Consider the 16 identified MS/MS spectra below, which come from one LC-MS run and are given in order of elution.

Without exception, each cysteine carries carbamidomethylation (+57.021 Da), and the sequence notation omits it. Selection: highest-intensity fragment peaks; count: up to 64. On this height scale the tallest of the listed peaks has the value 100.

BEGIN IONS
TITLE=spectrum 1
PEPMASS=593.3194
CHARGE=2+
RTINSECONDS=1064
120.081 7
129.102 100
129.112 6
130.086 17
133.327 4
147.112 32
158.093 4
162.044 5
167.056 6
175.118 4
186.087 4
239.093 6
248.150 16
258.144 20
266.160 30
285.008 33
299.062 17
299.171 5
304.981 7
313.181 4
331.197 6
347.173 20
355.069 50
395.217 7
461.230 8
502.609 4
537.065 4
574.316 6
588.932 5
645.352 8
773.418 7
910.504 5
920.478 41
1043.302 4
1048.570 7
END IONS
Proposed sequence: HKFQALNAEK, 99%
Modified residues: none; Chemical formula: C53H84N16O15; Calculated mass: 1184.6302 Da; Mass error: -5.0 ppm; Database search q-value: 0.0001; Precursor neutral mass: 1184.624 Da; Stretches of unproven order: N7-E9
Annotated peaks: immonium F at 120.081 | y1-H2O at 129.102 | y1-NH3 at 130.086 | y1 at 147.112 | internal-NA-CO at 158.093 | internal-NA at 186.087 | b2-H2O at 248.150 | y2-H2O at 258.144 | b2 at 266.160 | internal-ALN at 299.171 | b3-H2O at 395.217 | y4 at 461.230 | y5 at 574.316 | y6 at 645.352 | y7 at 773.418 | y8 at 920.478 | y9 at 1048.570

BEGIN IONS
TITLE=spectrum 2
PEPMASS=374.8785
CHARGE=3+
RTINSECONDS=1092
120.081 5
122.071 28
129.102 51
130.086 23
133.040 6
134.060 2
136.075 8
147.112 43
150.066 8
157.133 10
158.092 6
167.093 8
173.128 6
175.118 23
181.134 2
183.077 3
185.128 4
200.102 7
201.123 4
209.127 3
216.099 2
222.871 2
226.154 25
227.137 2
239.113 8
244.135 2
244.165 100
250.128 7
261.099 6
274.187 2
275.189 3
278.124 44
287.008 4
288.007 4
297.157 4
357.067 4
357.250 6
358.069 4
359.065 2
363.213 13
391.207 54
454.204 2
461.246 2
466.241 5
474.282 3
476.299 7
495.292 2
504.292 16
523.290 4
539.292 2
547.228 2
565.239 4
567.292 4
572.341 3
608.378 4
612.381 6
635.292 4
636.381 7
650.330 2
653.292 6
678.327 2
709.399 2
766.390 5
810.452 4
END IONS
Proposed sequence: LAQTHTNIPK, 99%
Modified residues: none; Chemical formula: C49H83N15O15; Calculated mass: 1121.6193 Da; Mass error: -5.0 ppm; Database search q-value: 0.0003; Precursor neutral mass: 1121.614 Da; Stretches of unproven order: L1-A2, T6-N7
Annotated peaks: y1-H2O at 129.102 | y1-NH3 at 130.086 | y1 at 147.112 | a2 at 157.133 | b2 at 185.128 | y2-H2O at 226.154 | y2-NH3 at 227.137 | y2 at 244.165 | y3 at 357.250 | internal-THTN at 454.204 | y8-NH3^2+ at 461.246 | internal-HTNI at 466.241 | y5 at 572.341 | y6 at 709.399 | b7 at 766.390 | y7 at 810.452

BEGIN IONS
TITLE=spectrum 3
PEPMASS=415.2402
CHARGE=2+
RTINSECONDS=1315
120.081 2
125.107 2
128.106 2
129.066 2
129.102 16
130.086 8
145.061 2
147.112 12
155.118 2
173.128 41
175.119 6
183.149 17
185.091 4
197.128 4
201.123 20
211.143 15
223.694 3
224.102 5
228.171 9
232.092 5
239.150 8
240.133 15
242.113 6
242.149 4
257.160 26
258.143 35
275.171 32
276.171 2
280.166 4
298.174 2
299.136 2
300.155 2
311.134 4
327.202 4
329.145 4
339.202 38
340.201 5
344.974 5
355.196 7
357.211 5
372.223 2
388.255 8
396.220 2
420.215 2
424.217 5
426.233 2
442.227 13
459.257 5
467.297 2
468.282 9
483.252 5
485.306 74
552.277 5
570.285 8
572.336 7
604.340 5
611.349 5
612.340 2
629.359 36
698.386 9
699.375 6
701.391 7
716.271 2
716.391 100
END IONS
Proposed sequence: ISGSPLQK, 99%
Modified residues: none; Chemical formula: C36H64N10O12; Calculated mass: 828.4705 Da; Mass error: -5.6 ppm; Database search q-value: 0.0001; Precursor neutral mass: 828.466 Da; Stretches of unproven order: none
Annotated peaks: y1-H2O at 129.102 | y1-NH3 at 130.086 | internal-SG at 145.061 | y1 at 147.112 | a2 at 173.128 | internal-PL-CO at 183.149 | internal-SP at 185.091 | b2 at 201.123 | internal-PL at 211.143 | internal-GSP-H2O at 224.102 | internal-SGS at 232.092 | b3-H2O at 240.133 | internal-GSP at 242.113 | internal-LQ at 242.149 | y2-H2O at 257.160 | b3 at 258.143 | y2 at 275.171 | internal-SPL-H2O at 280.166 | internal-SPL at 298.174 | internal-SGSP at 329.145 | internal-PLQ at 339.202 | internal-GSPL at 355.196 | y3 at 388.255 | b5-H2O at 424.217 | internal-SPLQ at 426.233 | b5 at 442.227 | y4-H2O at 467.297 | y4-NH3 at 468.282 | y4 at 485.306 | y5 at 572.336 | y6-H2O at 611.349 | y6 at 629.359 | y7-H2O at 698.386 | y7 at 716.391

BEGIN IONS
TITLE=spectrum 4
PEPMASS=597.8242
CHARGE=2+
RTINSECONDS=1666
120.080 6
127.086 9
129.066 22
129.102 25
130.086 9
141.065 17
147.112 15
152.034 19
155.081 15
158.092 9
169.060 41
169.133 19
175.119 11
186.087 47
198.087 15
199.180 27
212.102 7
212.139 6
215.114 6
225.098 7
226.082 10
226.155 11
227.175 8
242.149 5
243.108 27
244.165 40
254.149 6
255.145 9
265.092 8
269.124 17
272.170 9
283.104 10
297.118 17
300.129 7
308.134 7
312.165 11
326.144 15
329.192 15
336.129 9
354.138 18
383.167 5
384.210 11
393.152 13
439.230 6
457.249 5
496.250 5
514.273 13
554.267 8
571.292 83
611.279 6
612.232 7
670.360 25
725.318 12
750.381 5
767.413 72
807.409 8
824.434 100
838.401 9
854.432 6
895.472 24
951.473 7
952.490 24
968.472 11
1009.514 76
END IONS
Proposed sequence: LLNSDHSALPK, 99%
Modified residues: none; Chemical formula: C52H87N15O17; Calculated mass: 1193.6404 Da; Mass error: -5.5 ppm; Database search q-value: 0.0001; Precursor neutral mass: 1193.634 Da; Stretches of unproven order: D5-A8
Annotated peaks: y1-H2O at 129.102 | y1-NH3 at 130.086 | y1 at 147.112 | a2 at 199.180 | y2-H2O at 226.155 | b2 at 227.175 | y2 at 244.165 | y7^2+ at 384.210 | y7-NH3 at 750.381 | y7 at 767.413 | b8 at 838.401 | y8 at 854.432 | b9 at 951.473 | y9 at 968.472

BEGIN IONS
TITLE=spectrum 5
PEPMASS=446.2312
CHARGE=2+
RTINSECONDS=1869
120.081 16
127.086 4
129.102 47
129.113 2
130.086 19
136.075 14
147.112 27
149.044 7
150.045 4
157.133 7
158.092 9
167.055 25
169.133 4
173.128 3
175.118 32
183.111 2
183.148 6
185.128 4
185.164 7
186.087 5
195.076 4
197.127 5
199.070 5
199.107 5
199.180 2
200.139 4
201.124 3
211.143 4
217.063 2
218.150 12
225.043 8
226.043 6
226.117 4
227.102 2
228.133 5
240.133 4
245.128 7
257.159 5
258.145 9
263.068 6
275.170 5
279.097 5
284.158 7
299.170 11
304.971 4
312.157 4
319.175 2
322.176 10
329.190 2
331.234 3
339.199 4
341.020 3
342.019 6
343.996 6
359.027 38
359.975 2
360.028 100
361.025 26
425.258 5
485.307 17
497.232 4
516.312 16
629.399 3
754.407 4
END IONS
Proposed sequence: M[+15.9949]DIANLAK, 90%
Modified residues: oxidation on M1; Chemical formula: C37H66N10O13S; Calculated mass: 890.4532 Da; Mass error: -5.9 ppm; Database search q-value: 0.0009; Precursor neutral mass: 890.448 Da; Stretches of unproven order: M1-D2, A4-N5
Annotated peaks: y1-H2O at 129.102 | y1-NH3 at 130.086 | y1 at 147.112 | b2-CH4SO at 199.070 | y2-H2O at 200.139 | y2-NH3 at 201.124 | y2 at 218.150 | b2 at 263.068 | b3-CH4SO at 312.157 | y3 at 331.234 | b5-CH4SO at 497.232 | y5 at 516.312 | y6 at 629.399

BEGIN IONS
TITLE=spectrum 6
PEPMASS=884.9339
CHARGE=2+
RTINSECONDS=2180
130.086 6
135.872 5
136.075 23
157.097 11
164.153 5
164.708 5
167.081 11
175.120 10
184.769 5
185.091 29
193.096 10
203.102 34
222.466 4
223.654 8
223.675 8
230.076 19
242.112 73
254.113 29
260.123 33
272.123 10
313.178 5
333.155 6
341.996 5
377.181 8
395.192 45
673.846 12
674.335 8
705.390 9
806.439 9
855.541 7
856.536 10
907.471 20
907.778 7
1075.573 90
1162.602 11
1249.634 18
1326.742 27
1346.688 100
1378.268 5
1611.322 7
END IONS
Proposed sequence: TTGYPSSPATTTSGTALR, 99%
Modified residues: none; Chemical formula: C74H121N21O29; Calculated mass: 1767.8639 Da; Mass error: -6.0 ppm; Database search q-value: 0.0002; Precursor neutral mass: 1767.853 Da; Stretches of unproven order: P8-T10, T12-L17
Annotated peaks: immonium Y at 136.075 | y1 at 175.120 | b2-H2O at 185.091 | b2 at 203.102 | b3-H2O at 242.112 | internal-PSS-H2O at 254.113 | b3 at 260.123 | internal-PSS at 272.123 | y14^2+ at 673.846 | y7 at 705.390 | y8 at 806.439 | y11 at 1075.573 | y12 at 1162.602 | y13 at 1249.634 | y14 at 1346.688

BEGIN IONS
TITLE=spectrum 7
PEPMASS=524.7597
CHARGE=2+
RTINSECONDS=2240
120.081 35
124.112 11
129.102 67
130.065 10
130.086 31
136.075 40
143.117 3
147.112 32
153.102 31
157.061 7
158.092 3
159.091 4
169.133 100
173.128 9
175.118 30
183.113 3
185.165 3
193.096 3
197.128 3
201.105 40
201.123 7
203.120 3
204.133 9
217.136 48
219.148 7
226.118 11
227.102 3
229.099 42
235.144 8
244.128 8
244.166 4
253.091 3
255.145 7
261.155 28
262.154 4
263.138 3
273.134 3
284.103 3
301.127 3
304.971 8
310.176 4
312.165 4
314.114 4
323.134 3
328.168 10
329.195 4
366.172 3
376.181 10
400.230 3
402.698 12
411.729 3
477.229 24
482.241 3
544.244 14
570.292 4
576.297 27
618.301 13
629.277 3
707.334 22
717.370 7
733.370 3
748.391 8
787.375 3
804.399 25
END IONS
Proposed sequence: LMPMVTDNK, 99%
Modified residues: none; Chemical formula: C44H77N11O14S2; Calculated mass: 1047.5093 Da; Mass error: -4.2 ppm; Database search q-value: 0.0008; Precursor neutral mass: 1047.505 Da; Stretches of unproven order: L1-M2
Annotated peaks: y1-H2O at 129.102 | y1-NH3 at 130.086 | y1 at 147.112 | a2 at 217.136 | y2-NH3 at 244.128 | y2 at 261.155 | internal-PMV at 328.168 | y3 at 376.181 | y7^2+ at 402.698 | y4 at 477.229 | internal-PMVTD at 544.244 | y5 at 576.297 | y6 at 707.334 | y7 at 804.399

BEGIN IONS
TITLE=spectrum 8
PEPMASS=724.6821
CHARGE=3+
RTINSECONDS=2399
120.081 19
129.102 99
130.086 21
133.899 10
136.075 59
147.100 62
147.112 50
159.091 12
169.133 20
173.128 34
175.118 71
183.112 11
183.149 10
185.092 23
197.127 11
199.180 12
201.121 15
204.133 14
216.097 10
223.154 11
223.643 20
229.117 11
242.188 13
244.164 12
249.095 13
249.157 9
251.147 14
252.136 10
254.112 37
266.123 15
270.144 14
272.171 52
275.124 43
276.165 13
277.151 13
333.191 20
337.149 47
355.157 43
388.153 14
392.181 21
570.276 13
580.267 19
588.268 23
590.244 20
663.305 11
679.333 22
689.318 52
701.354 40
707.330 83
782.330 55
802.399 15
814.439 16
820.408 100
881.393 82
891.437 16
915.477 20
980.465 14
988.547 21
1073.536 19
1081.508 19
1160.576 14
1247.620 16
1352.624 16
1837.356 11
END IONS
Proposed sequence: HHMTTVIPSSTVVSDQSSMK, 99%
Modified residues: none; Chemical formula: C90H150N26O32S2; Calculated mass: 2171.0351 Da; Mass error: -4.9 ppm; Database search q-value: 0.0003; Precursor neutral mass: 2171.024 Da; Stretches of unproven order: M3-T4, T5-V6, P8-S10, S14-D15, Q16-M19
Annotated peaks: y1-H2O at 129.102 | y1-NH3 at 130.086 | y1 at 147.112 | b4^2+ at 254.112 | b2 at 275.124 | b3-H2O at 388.153 | y5 at 580.267 | b5-H2O at 590.244 | a6 at 679.333 | b6-H2O at 689.318 | b6 at 707.330 | y7 at 782.330 | b7-H2O at 802.399 | b7 at 820.408 | y8 at 881.393 | y9 at 980.465 | b10-H2O at 1073.536 | y10 at 1081.508 | y13 at 1352.624

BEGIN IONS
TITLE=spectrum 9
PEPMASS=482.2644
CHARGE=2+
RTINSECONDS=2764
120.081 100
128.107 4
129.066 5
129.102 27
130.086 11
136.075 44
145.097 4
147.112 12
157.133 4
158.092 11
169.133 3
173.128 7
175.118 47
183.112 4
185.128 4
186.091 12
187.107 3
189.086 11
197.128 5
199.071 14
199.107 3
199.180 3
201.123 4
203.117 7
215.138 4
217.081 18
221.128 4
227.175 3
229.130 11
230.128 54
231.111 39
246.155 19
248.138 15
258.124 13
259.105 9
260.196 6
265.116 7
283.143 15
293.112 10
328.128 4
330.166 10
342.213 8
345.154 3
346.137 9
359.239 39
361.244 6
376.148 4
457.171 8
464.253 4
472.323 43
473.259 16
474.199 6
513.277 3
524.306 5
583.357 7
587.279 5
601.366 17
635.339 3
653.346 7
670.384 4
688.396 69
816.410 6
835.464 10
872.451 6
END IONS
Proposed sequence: QFSEILAR, 99%
Modified residues: none; Chemical formula: C43H70N12O13; Calculated mass: 962.5185 Da; Mass error: -4.4 ppm; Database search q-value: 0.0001; Precursor neutral mass: 962.514 Da; Stretches of unproven order: none
Annotated peaks: immonium F at 120.081 | internal-LA-CO at 157.133 | y1-NH3 at 158.092 | y1 at 175.118 | internal-LA at 185.128 | internal-SE-CO at 189.086 | internal-SE-H2O at 199.071 | internal-IL-CO at 199.180 | internal-SE at 217.081 | internal-IL at 227.175 | y2-NH3 at 229.130 | y2 at 246.155 | a2 at 248.138 | b2-H2O at 258.124 | b2-NH3 at 259.105 | internal-SEI at 330.166 | y3-NH3 at 342.213 | b3-H2O at 345.154 | b3-NH3 at 346.137 | y3 at 359.239 | y4 at 472.323 | p-H2O^2+ at 473.259 | b4-H2O at 474.199 | y5-H2O at 583.357 | b5-H2O at 587.279 | y5 at 601.366 | y6-H2O at 670.384 | y6 at 688.396 | y7 at 835.464
Probable second peptide in the scan: FYEYTLK, 2+, precursor 482.24. Ions: y1 at 147.112 | y2 at 260.196 | y3 at 361.244 | y4 at 524.306 | y5 at 653.346 | y6 at 816.410

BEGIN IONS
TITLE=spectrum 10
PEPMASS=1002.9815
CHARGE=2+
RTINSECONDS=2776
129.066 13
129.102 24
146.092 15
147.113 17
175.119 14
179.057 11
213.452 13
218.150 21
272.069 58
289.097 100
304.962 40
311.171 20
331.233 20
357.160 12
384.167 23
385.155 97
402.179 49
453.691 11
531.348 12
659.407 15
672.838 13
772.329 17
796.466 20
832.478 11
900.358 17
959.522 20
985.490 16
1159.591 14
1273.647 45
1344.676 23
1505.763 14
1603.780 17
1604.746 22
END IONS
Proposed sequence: QCIMQANAEYHQSILAK, 99%
Modified residues: only the fixed ones; Chemical formula: C85H137N25O27S2; Calculated mass: 2003.9557 Da; Mass error: -3.6 ppm; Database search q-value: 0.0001; Precursor neutral mass: 2003.948 Da; Stretches of unproven order: Q1-C2, M4-Q5, A8-E9, S13-I14
Annotated peaks: y1-H2O at 129.102 | y1 at 147.113 | y2 at 218.150 | b2-NH3 at 272.069 | b2 at 289.097 | y3 at 331.233 | b3-H2O at 384.167 | b3-NH3 at 385.155 | b3 at 402.179 | y5 at 531.348 | y6 at 659.407 | y12^2+ at 672.838 | b13-H2O^2+ at 772.329 | y7 at 796.466 | b8-NH3 at 900.358 | y8 at 959.522 | y10 at 1159.591 | y11 at 1273.647 | y12 at 1344.676 | y14 at 1603.780

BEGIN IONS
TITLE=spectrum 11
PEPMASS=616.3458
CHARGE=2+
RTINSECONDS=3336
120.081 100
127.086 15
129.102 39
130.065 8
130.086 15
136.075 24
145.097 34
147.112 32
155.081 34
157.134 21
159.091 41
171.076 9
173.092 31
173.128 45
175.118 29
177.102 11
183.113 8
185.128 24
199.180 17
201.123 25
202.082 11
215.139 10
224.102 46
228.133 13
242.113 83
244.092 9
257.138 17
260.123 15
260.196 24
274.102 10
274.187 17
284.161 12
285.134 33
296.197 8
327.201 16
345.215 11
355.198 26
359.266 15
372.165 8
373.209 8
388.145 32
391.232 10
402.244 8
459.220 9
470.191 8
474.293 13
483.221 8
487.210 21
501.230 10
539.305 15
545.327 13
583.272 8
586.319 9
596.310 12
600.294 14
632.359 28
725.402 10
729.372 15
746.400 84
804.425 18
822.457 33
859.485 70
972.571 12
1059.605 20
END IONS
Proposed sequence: ATSLINSADVLK, 99%
Modified residues: none; Chemical formula: C53H94N14O19; Calculated mass: 1230.6820 Da; Mass error: -4.0 ppm; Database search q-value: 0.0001; Precursor neutral mass: 1230.677 Da; Stretches of unproven order: A1-T2
Annotated peaks: y1-H2O at 129.102 | y1-NH3 at 130.086 | a2 at 145.097 | y1 at 147.112 | b2-H2O at 155.081 | b2 at 173.092 | b3-H2O at 242.113 | b3 at 260.123 | y2 at 260.196 | internal-SAD at 274.102 | a4 at 345.215 | b4-H2O at 355.198 | y3 at 359.266 | b4 at 373.209 | internal-NSAD at 388.145 | y4 at 474.293 | y5 at 545.327 | y6 at 632.359 | y7-NH3 at 729.372 | y7 at 746.400 | y8 at 859.485 | y9 at 972.571 | y10 at 1059.605

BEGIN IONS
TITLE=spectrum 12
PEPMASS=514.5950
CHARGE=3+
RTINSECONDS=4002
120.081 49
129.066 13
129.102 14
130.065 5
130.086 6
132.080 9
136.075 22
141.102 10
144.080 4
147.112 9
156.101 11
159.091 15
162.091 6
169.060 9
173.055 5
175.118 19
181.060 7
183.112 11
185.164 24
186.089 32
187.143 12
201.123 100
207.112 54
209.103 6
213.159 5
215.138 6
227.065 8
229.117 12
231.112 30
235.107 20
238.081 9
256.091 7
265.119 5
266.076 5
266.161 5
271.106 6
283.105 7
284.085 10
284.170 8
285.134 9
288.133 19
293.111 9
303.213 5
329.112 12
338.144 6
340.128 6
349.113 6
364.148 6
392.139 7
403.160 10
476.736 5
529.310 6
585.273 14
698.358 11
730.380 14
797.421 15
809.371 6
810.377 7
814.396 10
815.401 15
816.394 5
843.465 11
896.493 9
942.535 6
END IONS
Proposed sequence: DITLFHAMDTLHK, 90%
Modified residues: none; Chemical formula: C69H108N18O20S; Calculated mass: 1540.7708 Da; Mass error: -4.9 ppm; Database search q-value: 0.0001; Precursor neutral mass: 1540.763 Da; Stretches of unproven order: D1-I2, T3-F5, A7-L11
Annotated peaks: immonium F at 120.081 | y1-H2O at 129.102 | y1-NH3 at 130.086 | y1 at 147.112 | a2 at 201.123 | b2 at 229.117 | y2-H2O at 266.161 | y2 at 284.170 | y8^2+ at 476.736 | y7 at 815.401
Probable second peptide in the scan: DLGATWVVLGHSER, 3+, precursor 513.93. Ions: y1 at 175.118 | y5 at 585.273 | y6 at 698.358 | y7 at 797.421 | y8 at 896.493

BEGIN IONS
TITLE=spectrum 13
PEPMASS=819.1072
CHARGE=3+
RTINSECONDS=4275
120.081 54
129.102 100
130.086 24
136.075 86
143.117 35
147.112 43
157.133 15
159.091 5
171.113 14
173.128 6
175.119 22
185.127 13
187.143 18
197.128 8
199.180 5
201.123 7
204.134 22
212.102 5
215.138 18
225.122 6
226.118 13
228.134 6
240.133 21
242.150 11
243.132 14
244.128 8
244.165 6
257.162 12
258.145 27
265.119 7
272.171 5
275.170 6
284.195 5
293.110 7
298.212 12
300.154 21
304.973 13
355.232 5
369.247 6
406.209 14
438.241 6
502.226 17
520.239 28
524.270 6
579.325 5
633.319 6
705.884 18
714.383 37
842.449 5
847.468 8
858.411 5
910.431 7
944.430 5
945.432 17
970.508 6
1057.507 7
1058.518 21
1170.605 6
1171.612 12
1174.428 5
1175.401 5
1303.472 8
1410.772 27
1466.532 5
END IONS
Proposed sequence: FDKEIEIGIPNAQDRLDILQK, 90%
Modified residues: none; Chemical formula: C109H179N29O35; Calculated mass: 2454.3118 Da; Mass error: -4.9 ppm; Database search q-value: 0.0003; Precursor neutral mass: 2454.300 Da; Stretches of unproven order: F1-E4, I7-I9, P10-L19
Annotated peaks: immonium F at 120.081 | y1-H2O at 129.102 | y1-NH3 at 130.086 | y1 at 147.112 | y2-H2O at 257.162 | y2-NH3 at 258.145 | y2 at 275.170 | internal-IGI at 284.195 | internal-EIG at 300.154 | internal-ILQ at 355.232 | b4-H2O at 502.226 | b4 at 520.239 | b5 at 633.319 | y12^2+ at 705.884 | y15^2+ at 847.468 | b7-NH3 at 858.411 | y12 at 1410.772
Probable second peptide in the scan: TLNHLISGFETFEK, 2+, precursor 818.42. Ions: b2 at 215.138 | y4 at 524.270 | b5 at 579.325 | y8 at 944.430 | y10 at 1170.605

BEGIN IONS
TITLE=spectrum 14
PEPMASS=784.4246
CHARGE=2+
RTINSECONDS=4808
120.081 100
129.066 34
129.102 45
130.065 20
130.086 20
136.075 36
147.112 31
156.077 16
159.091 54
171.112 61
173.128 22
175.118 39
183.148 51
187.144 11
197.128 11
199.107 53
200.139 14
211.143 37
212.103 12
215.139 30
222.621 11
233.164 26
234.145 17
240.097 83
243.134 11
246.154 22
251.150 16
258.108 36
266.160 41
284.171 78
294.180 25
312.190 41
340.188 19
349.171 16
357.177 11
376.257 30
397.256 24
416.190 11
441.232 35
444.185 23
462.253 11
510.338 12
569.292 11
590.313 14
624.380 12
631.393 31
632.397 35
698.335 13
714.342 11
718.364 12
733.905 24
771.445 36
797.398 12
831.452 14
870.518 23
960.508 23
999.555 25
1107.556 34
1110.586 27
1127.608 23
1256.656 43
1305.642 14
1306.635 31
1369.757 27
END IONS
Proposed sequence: TPLEQEVFNLLHK, 99%
Modified residues: none; Chemical formula: C72H114N18O21; Calculated mass: 1566.8406 Da; Mass error: -3.8 ppm; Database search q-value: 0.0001; Precursor neutral mass: 1566.835 Da; Stretches of unproven order: none
Annotated peaks: immonium F at 120.081 | y1-H2O at 129.102 | y1-NH3 at 130.086 | y1 at 147.112 | a2 at 171.112 | internal-PL-CO at 183.148 | b2 at 199.107 | internal-PL at 211.143 | internal-LE-CO at 215.139 | internal-EQ-H2O at 240.097 | internal-LE at 243.134 | internal-LH at 251.150 | internal-EQ at 258.108 | y2-H2O at 266.160 | y2 at 284.171 | b3-H2O at 294.180 | b3 at 312.190 | internal-PLE at 340.188 | internal-QEV at 357.177 | y3 at 397.256 | b4 at 441.232 | y4 at 510.338 | b5 at 569.292 | y5 at 624.380 | b6 at 698.335 | y12^2+ at 733.905 | y6 at 771.445 | b7 at 797.398 | y7 at 870.518 | y8 at 999.555 | y9-NH3 at 1110.586 | y9 at 1127.608 | y10 at 1256.656 | y11 at 1369.757

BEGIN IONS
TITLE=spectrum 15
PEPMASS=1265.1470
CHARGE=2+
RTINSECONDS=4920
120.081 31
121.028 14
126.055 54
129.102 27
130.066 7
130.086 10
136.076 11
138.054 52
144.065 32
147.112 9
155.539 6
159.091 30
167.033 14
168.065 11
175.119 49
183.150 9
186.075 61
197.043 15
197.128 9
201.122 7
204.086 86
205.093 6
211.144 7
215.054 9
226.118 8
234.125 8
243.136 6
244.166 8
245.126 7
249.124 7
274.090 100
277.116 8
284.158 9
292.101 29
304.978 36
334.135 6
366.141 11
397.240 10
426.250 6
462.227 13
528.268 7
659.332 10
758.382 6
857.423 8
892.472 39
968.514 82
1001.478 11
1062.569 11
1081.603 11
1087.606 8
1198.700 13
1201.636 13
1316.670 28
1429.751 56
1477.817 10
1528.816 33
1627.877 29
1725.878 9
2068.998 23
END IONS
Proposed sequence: LTQNADCVVVLDNTALNLIATDR, 90%
Modified residues: only the fixed ones; Chemical formula: C106H181N31O38S; Calculated mass: 2528.2905 Da; Mass error: -4.3 ppm; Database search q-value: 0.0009; Precursor neutral mass: 2528.279 Da; Stretches of unproven order: L1-A5, D6-V8, T14-I19, A20-D22
Annotated peaks: y1 at 175.119 | b2-H2O at 197.128 | y4 at 462.227 | b5 at 528.268 | b9 at 1001.478 | y10 at 1087.606 | y11 at 1201.636 | y12 at 1316.670 | y13 at 1429.751 | y14 at 1528.816 | y15 at 1627.877

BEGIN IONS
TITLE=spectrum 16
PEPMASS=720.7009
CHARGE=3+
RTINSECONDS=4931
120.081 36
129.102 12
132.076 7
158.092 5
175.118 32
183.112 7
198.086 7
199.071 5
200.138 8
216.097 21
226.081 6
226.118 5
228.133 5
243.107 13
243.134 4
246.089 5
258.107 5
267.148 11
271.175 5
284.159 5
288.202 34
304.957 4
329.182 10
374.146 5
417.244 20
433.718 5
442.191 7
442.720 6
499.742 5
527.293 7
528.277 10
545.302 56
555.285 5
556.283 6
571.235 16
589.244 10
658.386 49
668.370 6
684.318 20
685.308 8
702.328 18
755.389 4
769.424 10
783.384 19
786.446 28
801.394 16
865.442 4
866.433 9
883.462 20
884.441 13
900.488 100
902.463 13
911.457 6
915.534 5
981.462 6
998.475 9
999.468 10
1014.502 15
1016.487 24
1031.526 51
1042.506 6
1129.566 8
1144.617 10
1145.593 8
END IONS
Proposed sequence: ESDKELVTNLMNQIQELR, 99%
Modified residues: none; Chemical formula: C90H154N26O33S; Calculated mass: 2159.0892 Da; Mass error: -3.9 ppm; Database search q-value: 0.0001; Precursor neutral mass: 2159.081 Da; Stretches of unproven order: E1-E5, T8-N9
Annotated peaks: y1-NH3 at 158.092 | y1 at 175.118 | internal-TN-H2O at 198.086 | b2-H2O at 199.071 | internal-NL-CO at 200.138 | internal-TN at 216.097 | internal-NL at 228.133 | internal-NQ at 243.107 | internal-EL at 243.134 | internal-MN at 246.089 | internal-QE at 258.107 | y2-NH3 at 271.175 | y2 at 288.202 | internal-TNL at 329.182 | internal-MNQ at 374.146 | y3 at 417.244 | b4-H2O at 442.191 | b8-H2O^2+ at 442.720 | b9-H2O^2+ at 499.742 | y4-H2O at 527.293 | y4-NH3 at 528.277 | y4 at 545.302 | b10-H2O^2+ at 556.283 | b5-H2O at 571.235 | b5 at 589.244 | y5 at 658.386 | b6-H2O at 684.318 | b6-NH3 at 685.308 | b6 at 702.328 | y6-NH3 at 769.424 | b7-H2O at 783.384 | y6 at 786.446 | b7 at 801.394 | y7-NH3 at 883.462 | b8-H2O at 884.441 | y7 at 900.488 | b9-H2O at 998.475 | b9-NH3 at 999.468 | y8-NH3 at 1014.502 | b9 at 1016.487 | y8 at 1031.526 | b10 at 1129.566 | y9 at 1144.617

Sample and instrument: The sample was taken from Mus musculus. Sample details: material: male germ cells; fraction: fraction 3. The protease used was trypsin. The fragmentation method was HCD, and the measurements were made on Q Exactive HF.